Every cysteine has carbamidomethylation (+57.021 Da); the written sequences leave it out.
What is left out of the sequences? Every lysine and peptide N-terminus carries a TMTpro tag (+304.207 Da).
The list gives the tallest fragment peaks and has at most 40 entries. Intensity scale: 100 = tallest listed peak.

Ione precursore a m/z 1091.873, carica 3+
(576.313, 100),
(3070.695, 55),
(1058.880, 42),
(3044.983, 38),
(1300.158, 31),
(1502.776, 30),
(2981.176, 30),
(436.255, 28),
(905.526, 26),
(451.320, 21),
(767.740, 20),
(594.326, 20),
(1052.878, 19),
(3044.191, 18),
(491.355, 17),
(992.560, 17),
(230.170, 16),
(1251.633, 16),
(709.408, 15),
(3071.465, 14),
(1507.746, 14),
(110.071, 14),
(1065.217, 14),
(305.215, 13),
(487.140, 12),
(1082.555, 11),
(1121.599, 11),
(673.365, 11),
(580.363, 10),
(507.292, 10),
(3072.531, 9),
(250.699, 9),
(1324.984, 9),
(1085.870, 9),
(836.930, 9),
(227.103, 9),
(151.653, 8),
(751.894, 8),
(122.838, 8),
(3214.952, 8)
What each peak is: 451.320: y1 | 580.363: y2 | 709.408: y3 | 905.526: y5 | 992.560: y6 | 1121.599: y7 | 1502.776: y10 | 751.894: y10++ | 436.255: b1 | 507.292: b2 | 594.326: b3 | 576.313: b3-H2O | 673.365: b4-H2O | 836.930: b15-H3PO4++ | 1058.880: prec-H3PO4+++ | 1085.870: prec-NH3+++ | 110.071: immonium H | 305.215: intact tag
Interpretation: MASPPPSGPPSAAHT(ph)PFHQ(deam)SPVEEK isolated at M+1 - fairly high, 90%
Modifications: phosphorylation on T15 and deamidation on Q19 | Elemental formula: C130[13C]14H221N32[15N]4O46PS | Monoisotopic mass: 3271.5870 Da | Explained intensity: 50% | Bond coverage: 10 of 24 | Observed mass: 3272.597 Da (M+1 peak) | Stretches of unproven order: P4-T15, P16-H18, P21-V22

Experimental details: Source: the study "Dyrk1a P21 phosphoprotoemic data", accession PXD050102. Sampled organism(s): Mus musculus. Recorded for this sample: material: whole brain; time: postnatal day 21; extract: phosphopeptide immunoaffinity enrichment. The sample was digested using trypsin. Measured on Orbitrap Fusion (HCD).